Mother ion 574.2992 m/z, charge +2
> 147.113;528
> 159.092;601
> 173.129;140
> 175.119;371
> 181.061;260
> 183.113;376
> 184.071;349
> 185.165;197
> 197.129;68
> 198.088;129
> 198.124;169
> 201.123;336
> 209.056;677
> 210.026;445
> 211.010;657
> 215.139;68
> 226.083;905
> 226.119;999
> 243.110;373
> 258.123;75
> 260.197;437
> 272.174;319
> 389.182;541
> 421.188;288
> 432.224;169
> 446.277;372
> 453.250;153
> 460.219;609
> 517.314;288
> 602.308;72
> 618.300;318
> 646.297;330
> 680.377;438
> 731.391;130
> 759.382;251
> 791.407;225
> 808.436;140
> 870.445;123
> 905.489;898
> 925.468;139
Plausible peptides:
* NQPQYAWLK (0.99)
Modifications: none; Theoretical neutral mass: 1146.5822 Da; Mass error: +1.4 ppm; Precursor neutral mass: 1146.584 Da; Peptide ends: one end was not made by the enzyme; Order not fixed by the main ion series: N1-Q2
Explained peaks: y1+ at 147.11, W immonium at 159.09, b2-NH3+ at 226.08, b2+ at 243.11, y2+ at 260.20, internal PQY at 389.18, internal YAW at 421.19, y3+ at 446.28, y7++ at 453.25, internal PQYA at 460.22, y4+ at 517.31, internal PQYAW at 646.30, y5+ at 680.38, internal PQYAWL at 759.38, y6-NH3+ at 791.41, y6+ at 808.44, y7+ at 905.49

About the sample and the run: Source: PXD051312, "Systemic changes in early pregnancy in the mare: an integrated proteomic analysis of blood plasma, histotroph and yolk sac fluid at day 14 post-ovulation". Origin (species): Equus caballus. Protein cleavage by trypsin. Precursors were fragmented using HCD.